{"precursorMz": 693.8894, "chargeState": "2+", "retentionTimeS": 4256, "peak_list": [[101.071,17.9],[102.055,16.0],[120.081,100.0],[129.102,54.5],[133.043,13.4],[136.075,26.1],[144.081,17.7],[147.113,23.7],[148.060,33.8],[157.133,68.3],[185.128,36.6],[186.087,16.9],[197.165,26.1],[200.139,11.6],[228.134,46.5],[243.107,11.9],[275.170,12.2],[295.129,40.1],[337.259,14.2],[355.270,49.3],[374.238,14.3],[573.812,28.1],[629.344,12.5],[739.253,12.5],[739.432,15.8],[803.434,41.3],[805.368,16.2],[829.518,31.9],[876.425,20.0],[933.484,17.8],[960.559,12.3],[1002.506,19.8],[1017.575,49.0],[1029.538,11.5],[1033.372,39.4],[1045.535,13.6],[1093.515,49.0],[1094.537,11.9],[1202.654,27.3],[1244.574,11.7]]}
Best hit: AIGQGMGTLALVQK
Match confidence: 0.99
Alternatives: none
Calculated monoisotopic mass: 1385.7701 Da; Bonds covered: 7 of 13; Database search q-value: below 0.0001; Protein match: RloB domain-containing protein (DWX27_07185, A0A3E4KRX6); Taxon: Bacteroides intestinalis; Precursor neutral mass: 1385.764 Da; Order not fixed by the main ion series: A1-I2, G3-Q4, G7-L11
Marked peaks: 101.071 (immonium Q), 129.102 (y1-H2O), 147.113 (y1), 157.133 (a2), 185.128 (b2), 243.107 (internal-GQG), 275.170 (y2), 374.238 (y3), 829.518 (y8), 960.559 (y9), 1017.575 (y10), 1202.654 (y12)
Apparently also in the isolation window: KLLPTC(+57.02)YGC(+57.02)FE (2+, m/z 694.32): 148.060 (y1), 295.129 (y2), 355.270 (b3), 933.484 (b8), 1033.372 (y8), 1093.515 (b9)

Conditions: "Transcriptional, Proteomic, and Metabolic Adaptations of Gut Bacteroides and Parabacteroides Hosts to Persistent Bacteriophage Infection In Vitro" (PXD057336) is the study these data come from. Proteins were subjected to digestion with trypsin. Instrument: Orbitrap Exploris 480, HCD.